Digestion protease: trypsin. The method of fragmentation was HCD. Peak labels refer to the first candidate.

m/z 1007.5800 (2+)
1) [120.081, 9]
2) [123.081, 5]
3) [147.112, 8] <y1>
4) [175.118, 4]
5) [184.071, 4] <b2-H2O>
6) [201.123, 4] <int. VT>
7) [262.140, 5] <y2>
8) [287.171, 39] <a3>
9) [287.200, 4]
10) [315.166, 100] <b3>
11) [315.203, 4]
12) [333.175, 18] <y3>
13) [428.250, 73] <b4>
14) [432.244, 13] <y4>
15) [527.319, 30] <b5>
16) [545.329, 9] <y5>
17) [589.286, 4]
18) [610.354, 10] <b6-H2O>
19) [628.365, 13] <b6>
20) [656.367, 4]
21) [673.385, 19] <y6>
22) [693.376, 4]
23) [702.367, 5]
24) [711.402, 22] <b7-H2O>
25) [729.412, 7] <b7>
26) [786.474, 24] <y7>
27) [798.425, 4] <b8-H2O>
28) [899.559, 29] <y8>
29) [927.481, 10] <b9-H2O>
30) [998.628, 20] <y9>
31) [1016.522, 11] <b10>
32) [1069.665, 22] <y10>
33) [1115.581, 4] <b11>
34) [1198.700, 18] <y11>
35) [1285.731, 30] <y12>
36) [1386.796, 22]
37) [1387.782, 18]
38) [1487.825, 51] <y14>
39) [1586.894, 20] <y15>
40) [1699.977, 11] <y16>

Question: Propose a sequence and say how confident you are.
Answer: (+43.01)-TGIIVTTSEAVLLQLVADK
Estimated probability: 99%

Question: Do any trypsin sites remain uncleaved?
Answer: No.

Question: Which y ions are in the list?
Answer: y1, y2, y3, y4, y5, y6, y7, y8, y9, y10, y11, y12, y14, y15 and y16.

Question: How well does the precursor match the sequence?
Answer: The error is +4.8 ppm, given a calculated m/z of 1007.5752.

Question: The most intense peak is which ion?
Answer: The identity of the m/z 315.166 peak is b3: the first 3 residues (TGI), charge 1+.